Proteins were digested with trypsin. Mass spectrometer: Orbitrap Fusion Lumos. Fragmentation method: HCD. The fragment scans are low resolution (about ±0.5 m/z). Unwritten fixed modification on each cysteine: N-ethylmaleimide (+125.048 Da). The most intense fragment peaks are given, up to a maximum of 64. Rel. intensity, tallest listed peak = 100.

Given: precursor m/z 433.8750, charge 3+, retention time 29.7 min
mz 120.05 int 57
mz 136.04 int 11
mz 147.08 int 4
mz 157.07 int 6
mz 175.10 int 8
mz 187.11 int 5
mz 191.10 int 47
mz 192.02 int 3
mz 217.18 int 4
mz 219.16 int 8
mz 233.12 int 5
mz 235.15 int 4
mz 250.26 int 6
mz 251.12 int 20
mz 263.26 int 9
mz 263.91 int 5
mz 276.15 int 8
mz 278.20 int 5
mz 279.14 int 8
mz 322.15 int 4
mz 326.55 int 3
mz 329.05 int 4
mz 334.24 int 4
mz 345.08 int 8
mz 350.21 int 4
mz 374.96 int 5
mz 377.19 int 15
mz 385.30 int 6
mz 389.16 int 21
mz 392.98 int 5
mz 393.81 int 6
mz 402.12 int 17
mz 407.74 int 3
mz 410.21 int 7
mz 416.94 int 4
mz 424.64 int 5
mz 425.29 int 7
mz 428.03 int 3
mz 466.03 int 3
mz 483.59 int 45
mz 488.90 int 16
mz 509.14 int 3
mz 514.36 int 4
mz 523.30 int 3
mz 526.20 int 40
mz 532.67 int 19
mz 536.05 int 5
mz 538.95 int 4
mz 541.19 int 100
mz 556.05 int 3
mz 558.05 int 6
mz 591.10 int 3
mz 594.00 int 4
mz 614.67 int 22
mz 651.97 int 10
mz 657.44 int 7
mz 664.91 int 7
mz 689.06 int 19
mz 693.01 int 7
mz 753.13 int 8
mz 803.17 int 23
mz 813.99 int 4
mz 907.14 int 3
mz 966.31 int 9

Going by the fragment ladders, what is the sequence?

At charge 3+, a precursor m/z of 433.8750 gives a neutral mass of 1298.603 Da.

Start at 19.018 (water plus a proton) and follow the y series from the C-terminus:
y1 175.10: +156.08 = R
y2 276.15: +101.05 = T
y3 389.16: +113.01 = L/I
y4 526.20: +137.04 = H
y5 689.06: +162.86 = Y
y6 803.17: +114.11 = N
y7 966.31: +163.14 = Y
From the final y ion to the full peptide (MH+): 333.30 = a gap, perhaps F + W, or M(+15.99) + W

b ladder as read from the N-terminus, with a proton (1.007) as the base:
b2 219.16: +218.15 = a gap, perhaps A + F, or A + M(+15.99), or M + S
b3 334.24: +115.08 = D

Putting the steps together: [gap 218.15]DYNYHLTR. This is not a full sequence. Each L may be isoleucine.

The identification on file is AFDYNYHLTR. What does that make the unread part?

- AF: calculated 218.106, observed 218.15
The whole peptide comes to 1298.604 Da, against 1298.603 measured.

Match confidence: 99%
Peaks accounted for:
  120.05 immonium F
  136.04 immonium Y
  175.10 y1+
  191.10 a2+
  219.16 b2+
  276.15 y2+
  334.24 b3+
  345.08 y5++
  389.16 y3+
  402.12 y6++
  483.59 y7++
  526.20 y4+
  532.67 y8-NH3++ or y8-H2O++
  541.19 y8++
  614.67 y9++
  689.06 y5+
  803.17 y6+
  966.31 y7+